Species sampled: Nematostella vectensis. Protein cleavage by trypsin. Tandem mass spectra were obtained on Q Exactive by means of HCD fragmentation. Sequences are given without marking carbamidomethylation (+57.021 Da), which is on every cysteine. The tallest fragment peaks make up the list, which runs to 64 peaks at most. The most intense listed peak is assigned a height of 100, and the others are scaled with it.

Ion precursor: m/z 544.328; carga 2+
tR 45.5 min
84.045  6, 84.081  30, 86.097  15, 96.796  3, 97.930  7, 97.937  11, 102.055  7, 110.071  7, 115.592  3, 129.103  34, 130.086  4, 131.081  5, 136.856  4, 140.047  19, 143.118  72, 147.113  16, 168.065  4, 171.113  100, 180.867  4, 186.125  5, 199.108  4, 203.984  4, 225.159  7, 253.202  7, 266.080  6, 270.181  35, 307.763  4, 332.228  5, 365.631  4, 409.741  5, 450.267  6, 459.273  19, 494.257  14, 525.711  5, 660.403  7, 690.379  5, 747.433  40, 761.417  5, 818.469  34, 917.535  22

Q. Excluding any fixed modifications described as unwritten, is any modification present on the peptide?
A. None to report.

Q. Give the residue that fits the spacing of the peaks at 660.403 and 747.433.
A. A residue mass of 87.032, that of serine (S), matches the observed gap of 87.030.

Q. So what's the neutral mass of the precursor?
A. M = (m/z − 1.00728) × 2 = 1086.641 Da.

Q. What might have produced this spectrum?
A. AVVASGSALGKK - 0.99

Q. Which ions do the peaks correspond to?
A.
b2 171.113
a2 143.118
y8 747.433
b3 270.181
y9 818.469
y1-H2O 129.103
imm K-NH3 84.081
y10 917.535
y10++ 459.273
y1 147.113
imm L/I 86.097
y7 660.403
y10-H2O++ 450.267
y3 332.228
y9++ 409.741
internal GK 186.125
y1-NH3 130.086

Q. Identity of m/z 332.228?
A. Peak m/z 332.228 -> y3: the last 3 residues (GKK), charge 1+.

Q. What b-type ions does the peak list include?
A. b2 and b3.

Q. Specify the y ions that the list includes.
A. y1, y3, y7, y8, y9 and y10.

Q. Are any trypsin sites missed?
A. The peptide has 1, after K11.